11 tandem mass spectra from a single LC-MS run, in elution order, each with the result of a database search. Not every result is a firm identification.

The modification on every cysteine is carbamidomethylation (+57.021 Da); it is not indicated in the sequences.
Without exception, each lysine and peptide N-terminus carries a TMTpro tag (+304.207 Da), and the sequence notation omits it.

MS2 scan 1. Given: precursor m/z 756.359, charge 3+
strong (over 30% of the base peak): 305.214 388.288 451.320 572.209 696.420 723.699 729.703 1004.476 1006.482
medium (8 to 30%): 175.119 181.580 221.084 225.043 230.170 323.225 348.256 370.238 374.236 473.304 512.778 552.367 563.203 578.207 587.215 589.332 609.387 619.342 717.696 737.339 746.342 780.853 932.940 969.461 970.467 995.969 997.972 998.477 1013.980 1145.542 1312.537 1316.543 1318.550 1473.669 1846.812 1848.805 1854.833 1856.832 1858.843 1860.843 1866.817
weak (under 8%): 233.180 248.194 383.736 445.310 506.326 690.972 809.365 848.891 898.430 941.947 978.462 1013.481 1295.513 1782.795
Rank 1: S(+79.97)VHREESCSDSGTK
Confidence in the match: very strong
Not ruled out: none in contention
Monoisotopic mass: 2266.0546 Da | Matched intensity: 30% | Source protein: Calmodulin-regulated spectrin-associated protein 1 (CAMSAP1, Q5T5Y3)
Labelled peaks:
305.214,cleaved tag
383.736,b4-H3PO4++
451.320,y1
473.304,b2-H3PO4
512.778,b6-H3PO4++
552.367,y2
609.387,y3
696.420,y4
723.699,p-H3PO4+++
737.339,b10-H3PO4++
780.853,b11-H3PO4++
809.365,b12-H3PO4++
848.891,y12++
898.430,y13++
1145.542,y8
1473.669,b10-H3PO4

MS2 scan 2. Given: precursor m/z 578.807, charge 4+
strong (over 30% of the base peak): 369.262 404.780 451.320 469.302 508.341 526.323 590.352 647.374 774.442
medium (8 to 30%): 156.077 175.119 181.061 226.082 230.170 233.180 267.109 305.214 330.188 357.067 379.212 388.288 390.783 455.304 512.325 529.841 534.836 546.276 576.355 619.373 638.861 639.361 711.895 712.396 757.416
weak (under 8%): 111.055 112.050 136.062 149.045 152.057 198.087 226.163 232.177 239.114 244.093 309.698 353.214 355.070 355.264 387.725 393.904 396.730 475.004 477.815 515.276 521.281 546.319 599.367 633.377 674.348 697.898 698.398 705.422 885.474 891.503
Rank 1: KAENQNESS(+79.97)QGK
Confidence in the match: strong
Not ruled out: KAENQNES(+79.97)SQGK - very weak
Monoisotopic mass: 2311.1991 Da | Matched intensity: 57% | Source protein: Serine/threonine-protein kinase tousled-like 1 (TLK1, Q9UKI8)
Labelled peaks for the first candidate:
226.082,internal-EN-H2O
226.163,y1++
244.093,internal-EN
305.214,cleaved tag
353.214,y4-H3PO4++
369.262,b1++
396.730,y5-H3PO4++
404.780,b2++
451.320,y1
469.302,b3++
508.341,y2
526.323,b4++
590.352,b5++
619.373,y3-NH3
638.861,b6-NH3++
639.361,b6-NH3++ iso1
647.374,b6++
705.422,y4-H3PO4
711.895,b7++

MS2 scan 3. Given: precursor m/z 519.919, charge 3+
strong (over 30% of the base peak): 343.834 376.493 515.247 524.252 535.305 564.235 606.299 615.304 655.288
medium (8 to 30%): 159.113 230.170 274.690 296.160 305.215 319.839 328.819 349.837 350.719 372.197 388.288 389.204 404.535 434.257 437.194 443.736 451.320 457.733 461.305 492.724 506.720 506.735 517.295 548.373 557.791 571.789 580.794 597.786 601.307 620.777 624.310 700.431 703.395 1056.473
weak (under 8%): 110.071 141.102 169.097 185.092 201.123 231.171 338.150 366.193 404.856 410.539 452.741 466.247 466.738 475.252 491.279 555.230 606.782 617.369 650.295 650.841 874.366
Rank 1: S(+79.97)RSCHDLSVL
Confidence in the match: moderate
Not ruled out: SRS(+79.97)CHDLSVL - very weak
Source protein: GTP-binding protein REM 2 (REM2, Q8IYK8)
Labelled peaks for the first candidate:
110.071,Imm-H
231.171,y2
305.215,cleaved tag
389.204,b4-H3PO4++
457.733,b5-H3PO4++
506.720,b5++
515.247,b6-H3PO4++
555.230,b6-H2O++
564.235,b6++
571.789,b7-H3PO4++
615.304,b8-H3PO4++
617.369,b3-H3PO4
620.777,b7++
655.288,b8-H2O++

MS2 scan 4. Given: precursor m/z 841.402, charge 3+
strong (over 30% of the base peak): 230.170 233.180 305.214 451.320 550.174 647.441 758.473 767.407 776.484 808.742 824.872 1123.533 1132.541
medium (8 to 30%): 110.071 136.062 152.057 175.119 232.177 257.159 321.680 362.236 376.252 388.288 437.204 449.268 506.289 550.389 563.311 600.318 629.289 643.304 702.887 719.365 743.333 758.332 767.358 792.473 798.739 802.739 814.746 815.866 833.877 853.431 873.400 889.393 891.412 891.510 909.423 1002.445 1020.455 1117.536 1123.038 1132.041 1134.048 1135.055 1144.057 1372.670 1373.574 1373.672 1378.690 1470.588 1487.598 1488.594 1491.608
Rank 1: GSGGSS(+79.97)GDELREDDEPVK
Confidence in the match: weak
Not ruled out: GSGGS(+79.97)SGDELREDDEPVK - weak
Source protein: Hepatoma-derived growth factor-related protein 2 (HDGFL2, Q7Z4V5)
Labelled peaks for the first candidate:
305.214,cleaved tag
362.236,b1
449.268,b2
451.320,y1
506.289,b3
550.389,y2
563.311,b4
647.441,y3
702.887,y9++
719.365,b6-H3PO4
758.473,y4-H2O
767.358,b13-H3PO4++
767.407,y10++
776.484,y4
808.742,p-H3PO4+++
824.872,b14-H3PO4++
853.431,y12++
889.393,b15-H3PO4++
891.412,b8-H3PO4
891.510,y5
1020.455,b9-H3PO4

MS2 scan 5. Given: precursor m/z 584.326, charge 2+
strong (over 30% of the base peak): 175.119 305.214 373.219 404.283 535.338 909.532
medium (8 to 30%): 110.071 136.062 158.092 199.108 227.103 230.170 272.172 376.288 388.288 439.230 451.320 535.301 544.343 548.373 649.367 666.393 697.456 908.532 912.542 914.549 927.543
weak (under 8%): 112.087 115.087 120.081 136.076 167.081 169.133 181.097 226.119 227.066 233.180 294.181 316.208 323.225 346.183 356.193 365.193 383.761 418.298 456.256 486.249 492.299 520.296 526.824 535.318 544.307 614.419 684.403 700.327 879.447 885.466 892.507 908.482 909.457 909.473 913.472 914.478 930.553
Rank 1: VPLT(+79.97)PTR
Confidence in the match: strong
Not ruled out: none in contention
Monoisotopic mass: 1166.6385 Da | Matched intensity: 44% | Source protein: Tensin-3 (TNS3, Q68CZ2)
Labelled peaks:
112.087,Imm-R-NH3
158.092,y1-NH3
175.119,y1
305.214,cleaved tag
356.193,y3-NH3
373.219,y3
376.288,a1
404.283,b1
456.256,y4-H3PO4
535.338,p-H3PO4++
614.419,b3
666.393,y6-H3PO4
697.456,b4-H3PO4

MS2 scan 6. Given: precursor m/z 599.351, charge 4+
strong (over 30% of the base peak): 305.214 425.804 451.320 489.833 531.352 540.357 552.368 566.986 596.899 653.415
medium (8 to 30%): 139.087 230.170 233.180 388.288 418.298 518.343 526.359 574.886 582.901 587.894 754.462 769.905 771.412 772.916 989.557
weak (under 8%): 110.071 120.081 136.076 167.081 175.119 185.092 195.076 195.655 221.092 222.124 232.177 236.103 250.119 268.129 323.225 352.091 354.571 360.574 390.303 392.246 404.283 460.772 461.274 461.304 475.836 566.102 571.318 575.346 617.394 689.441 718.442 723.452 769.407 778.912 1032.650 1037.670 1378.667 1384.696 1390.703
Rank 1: IKQTLPSS(+79.97)PTTTK
Confidence in the match: moderate
Not ruled out: IKQT(+79.97)LPSSPTTTK - very weak; IKQTLPS(+79.97)SPTTTK - very weak
Source protein: RNA-binding protein Nova-1 (NOVA1, P51513)
Labelled peaks for the first candidate:
167.081,internal-PS-H2O
185.092,internal-PS
305.214,cleaved tag
352.091,internal-PSS(+79.97)
390.303,a1
418.298,b1
425.804,b2++
451.320,y1
460.772,y6-H3PO4++
461.274,y6-H3PO4++ iso1
489.833,b3++
531.352,b4-H2O++
540.357,b4++
552.368,y2
587.894,b5-H2O++
596.899,b5++
653.415,y3
723.452,b8-H3PO4++
754.462,y4

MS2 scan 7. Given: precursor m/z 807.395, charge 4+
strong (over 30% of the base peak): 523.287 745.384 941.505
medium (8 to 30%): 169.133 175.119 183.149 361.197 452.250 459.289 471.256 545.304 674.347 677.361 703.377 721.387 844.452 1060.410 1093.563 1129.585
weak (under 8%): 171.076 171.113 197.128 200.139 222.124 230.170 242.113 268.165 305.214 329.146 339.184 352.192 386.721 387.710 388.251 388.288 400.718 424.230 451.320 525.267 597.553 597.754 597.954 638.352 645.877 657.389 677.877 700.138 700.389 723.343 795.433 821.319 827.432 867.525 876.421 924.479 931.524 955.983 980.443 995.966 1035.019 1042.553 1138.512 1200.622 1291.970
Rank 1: M(+15.99)APTPIPTRS(+79.97)PSDSSTASTPVAEQIER
Confidence in the match: strong
Not ruled out: M(+15.99)APTPIPT(+79.97)RSPSDSSTASTPVAEQIER - very weak
Monoisotopic mass: 3225.5549 Da | Matched intensity: 70% | Source protein: Drebrin (DBN1, Q16643)
Labelled peaks for the first candidate:
169.133,internal-PV-CO
171.113,internal-VA
175.119,y1
197.128,internal-PV
268.165,internal-PVA
305.214,cleaved tag
329.146,internal-AEQ
452.250,b1
459.289,b2-CH4SO
471.256,y8++
523.287,b2
525.267,internal-PVAEQ
545.304,y4
638.352,internal-PVAEQI
657.389,b4-CH4SO
674.347,y5
677.877,b10-H3PO4++
703.377,b4-H2O
721.387,b4
745.384,y6
827.432,y7-NH3
844.452,y7
867.525,b6-CH4SO
876.421,b13++
924.479,y8-NH3
931.524,b6
941.505,y8
1042.553,y9
1129.585,y10
1200.622,y11

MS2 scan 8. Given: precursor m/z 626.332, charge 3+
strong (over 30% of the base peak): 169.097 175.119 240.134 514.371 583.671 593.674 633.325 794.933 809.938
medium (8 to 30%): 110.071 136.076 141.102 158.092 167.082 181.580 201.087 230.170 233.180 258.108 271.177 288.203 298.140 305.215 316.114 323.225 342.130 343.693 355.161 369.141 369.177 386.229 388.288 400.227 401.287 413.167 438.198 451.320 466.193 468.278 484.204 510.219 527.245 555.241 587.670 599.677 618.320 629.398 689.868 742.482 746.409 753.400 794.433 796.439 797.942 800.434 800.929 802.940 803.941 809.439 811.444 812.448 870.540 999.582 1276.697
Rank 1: YS(+79.97)SREQLDLLLR
Confidence in the match: weak
Not ruled out: YSS(+79.97)REQLDLLLR - weak
Source protein: Cadherin EGF LAG seven-pass G-type receptor 3 (CELSR3, Q9NYQ7)
Labelled peaks for the first candidate:
136.076,Imm-Y
158.092,y1-NH3
175.119,y1
271.177,y2-NH3
288.203,y2
305.215,cleaved tag
401.287,y3
468.278,b1
514.371,y4
593.674,p-H3PO4+++
629.398,y5
633.325,b8-H3PO4++
689.868,b9-H3PO4++
742.482,y6
746.409,b10-H3PO4++
870.540,y7
999.582,y8

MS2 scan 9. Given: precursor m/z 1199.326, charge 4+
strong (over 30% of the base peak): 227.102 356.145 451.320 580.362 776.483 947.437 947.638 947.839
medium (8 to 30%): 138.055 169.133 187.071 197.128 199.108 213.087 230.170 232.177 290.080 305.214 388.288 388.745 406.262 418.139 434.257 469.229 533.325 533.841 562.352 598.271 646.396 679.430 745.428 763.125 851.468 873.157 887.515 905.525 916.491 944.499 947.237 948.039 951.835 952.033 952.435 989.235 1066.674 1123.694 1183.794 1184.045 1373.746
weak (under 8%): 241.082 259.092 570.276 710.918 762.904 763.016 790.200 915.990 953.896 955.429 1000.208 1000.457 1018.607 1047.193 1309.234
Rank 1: EVTKGPAES(+79.97)PDEGITTTEGEGECEQTPEELEPVEK
Confidence in the match: very strong
Not ruled out: none in contention
Monoisotopic mass: 4793.2824 Da | Matched intensity: 48% | Source protein: Microtubule-associated protein 1B (MAP1B, P46821)
Labelled peaks:
305.214,cleaved tag
356.145,internal-PEE
388.745,y4++
406.262,a1
418.139,internal-CEQ
434.257,b1
451.320,y1
469.229,internal-PEEL
533.325,b2
533.841,b4++
562.352,b5++
580.362,y2
598.271,internal-PEELE
646.396,b7++
679.430,y3
710.918,b8++
745.428,b9-H3PO4++
776.483,y4
851.468,b11-H3PO4++
887.515,y5-H2O
905.525,y5
915.990,b12-H3PO4++
916.491,b12-H3PO4++ iso1
944.499,b13-H3PO4++
1018.607,y6
1066.674,b4
1123.694,b5
1373.746,y9

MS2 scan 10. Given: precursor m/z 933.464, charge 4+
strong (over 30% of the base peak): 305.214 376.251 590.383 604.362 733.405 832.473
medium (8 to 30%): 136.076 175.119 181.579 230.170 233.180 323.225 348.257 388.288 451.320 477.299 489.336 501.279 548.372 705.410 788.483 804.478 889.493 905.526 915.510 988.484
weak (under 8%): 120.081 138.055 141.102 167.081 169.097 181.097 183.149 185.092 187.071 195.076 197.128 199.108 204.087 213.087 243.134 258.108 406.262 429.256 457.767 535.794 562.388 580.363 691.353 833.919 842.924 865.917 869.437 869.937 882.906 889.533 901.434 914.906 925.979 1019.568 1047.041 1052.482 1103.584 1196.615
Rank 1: TALPTSGSSAGELELLAGEVPARS(+79.97)PGAFDM(+15.99)SGVR
Confidence in the match: moderate
Not ruled out: TALPTSGSSAGELELLAGEVPARSPGAFDM(+15.99)S(+79.97)GVR - very weak
Source protein: Epsin-1 (EPN1, Q9Y6I3)
Labelled peaks for the first candidate:
120.081,Imm-F
175.119,y1
305.214,cleaved tag
406.262,b1
477.299,b2
501.279,y5-CH4SO
562.388,a3
590.383,b3
788.483,b5
865.917,y17-H3PO4++
882.906,y17-CH4SO++
901.434,y18-H3PO4++
914.906,y17++
988.484,y10-CH4SO
1019.568,b8
1052.482,y10

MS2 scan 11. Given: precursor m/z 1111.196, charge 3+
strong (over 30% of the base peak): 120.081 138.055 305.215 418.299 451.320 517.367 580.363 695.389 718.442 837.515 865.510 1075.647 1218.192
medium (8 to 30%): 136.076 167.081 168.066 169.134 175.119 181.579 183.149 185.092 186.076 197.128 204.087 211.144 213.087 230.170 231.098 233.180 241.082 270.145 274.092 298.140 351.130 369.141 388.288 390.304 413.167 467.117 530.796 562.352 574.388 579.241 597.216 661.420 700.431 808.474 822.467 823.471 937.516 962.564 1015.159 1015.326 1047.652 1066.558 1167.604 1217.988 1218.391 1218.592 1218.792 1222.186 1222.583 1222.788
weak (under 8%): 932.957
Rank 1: LVGSGFPLPS(+79.97)S(+79.97)DLDDSLTEEIDEK
Confidence in the match: very weak
Not ruled out: LVGSGFPLPS(+79.97)SDLDDS(+79.97)LTEEIDEK - very weak; LVGSGFPLPSS(+79.97)DLDDS(+79.97)LTEEIDEK - very weak
Source protein: Myb/SANT-like DNA-binding domain-containing protein 4 (MSANTD4, Q8NCY6)
Labelled peaks for the first candidate:
120.081,Imm-F
183.149,internal-PL-CO
211.144,internal-PL
213.087,internal-TE-H2O
231.098,internal-TE
305.215,cleaved tag
390.304,a1
418.299,b1
451.320,y1
517.367,b2
562.352,y2-H2O
574.388,b3
580.363,y2
661.420,b4
695.389,y3
700.431,b5-H2O
718.442,b5
808.474,y4
837.515,a6
865.510,b6
937.516,y5
962.564,b7
1047.652,a8
1066.558,y6
1075.647,b8
1167.604,y7

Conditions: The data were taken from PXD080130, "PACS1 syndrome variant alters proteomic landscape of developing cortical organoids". Source organism: Homo sapiens. Organoids were sonicated and digested with trypsin on S-Traps, then labelled in five TMTpro 16-plexes with a pooled reference channel. Peptides were split for high-pH reverse-phase fractionation (8 fractions) and Fe-NTA phosphopeptide enrichment (5 fractions), then analysed on an Orbitrap Fusion Lumos. The sample: material: cortical organoids. The peptides result from digestion with trypsin. MS/MS on Orbitrap Fusion Lumos, fragmentation by HCD.